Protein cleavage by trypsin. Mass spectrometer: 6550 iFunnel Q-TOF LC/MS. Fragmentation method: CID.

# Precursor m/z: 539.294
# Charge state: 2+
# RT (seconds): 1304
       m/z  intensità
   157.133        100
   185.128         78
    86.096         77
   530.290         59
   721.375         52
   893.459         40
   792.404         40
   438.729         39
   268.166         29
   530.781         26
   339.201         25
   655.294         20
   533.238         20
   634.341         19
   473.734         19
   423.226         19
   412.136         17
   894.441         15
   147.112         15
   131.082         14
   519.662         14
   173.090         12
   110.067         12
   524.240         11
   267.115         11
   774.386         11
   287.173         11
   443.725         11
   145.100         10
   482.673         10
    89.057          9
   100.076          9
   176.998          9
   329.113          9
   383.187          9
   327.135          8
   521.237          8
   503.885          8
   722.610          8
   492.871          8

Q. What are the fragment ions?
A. y1 = 147.112, y6 = 634.341, y7 = 721.375, y8 = 792.404, y9 = 893.459, b2 = 185.128, y8-H2O = 774.386, b3-H2O = 268.166, b4-H2O = 339.201, a2 = 157.133, precursor-H2O++ = 530.290, precursor-NH3++ = 530.781, AT internal = 173.090, L/I immonium = 86.096

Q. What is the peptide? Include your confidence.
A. LATASSDATIK, 99%

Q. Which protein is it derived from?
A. Protein SEC13-like protein (L484_011593, W9RKQ3, Morus notabilis), residues 26 to 36 (not unique: other genes encoding it, 1).

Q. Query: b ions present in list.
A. b2.

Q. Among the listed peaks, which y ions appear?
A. y1, y6, y7, y8 and y9.